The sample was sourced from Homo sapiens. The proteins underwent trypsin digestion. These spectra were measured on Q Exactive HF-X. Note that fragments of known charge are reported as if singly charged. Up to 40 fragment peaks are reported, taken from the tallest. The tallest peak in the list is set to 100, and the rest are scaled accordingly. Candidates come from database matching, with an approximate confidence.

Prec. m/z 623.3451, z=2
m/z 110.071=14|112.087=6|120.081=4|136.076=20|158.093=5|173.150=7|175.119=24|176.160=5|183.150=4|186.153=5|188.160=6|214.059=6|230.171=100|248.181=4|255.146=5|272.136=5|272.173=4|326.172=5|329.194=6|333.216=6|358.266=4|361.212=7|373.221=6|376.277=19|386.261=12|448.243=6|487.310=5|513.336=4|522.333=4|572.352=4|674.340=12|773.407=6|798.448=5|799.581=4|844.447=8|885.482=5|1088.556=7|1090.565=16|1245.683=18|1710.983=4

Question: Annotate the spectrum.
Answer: tag ion 230.171 | y1 175.119 | parent 1245.683 | b4 674.340 | b6 844.447 | b1 361.212 | b2 448.243 | b5 773.407 | imm R-NH3 112.087 | a1 333.216 | y1-NH3 158.093 | y2-NH3 272.136 | y7 798.448 | y8 885.482 | int(PEV) 326.172 | y5 572.352

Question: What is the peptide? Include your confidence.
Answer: [TMT6plex]-MSPEVALNR
Certainty: 99%
Could also be: none found

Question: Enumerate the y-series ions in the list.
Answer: y1, y5, y7 and y8.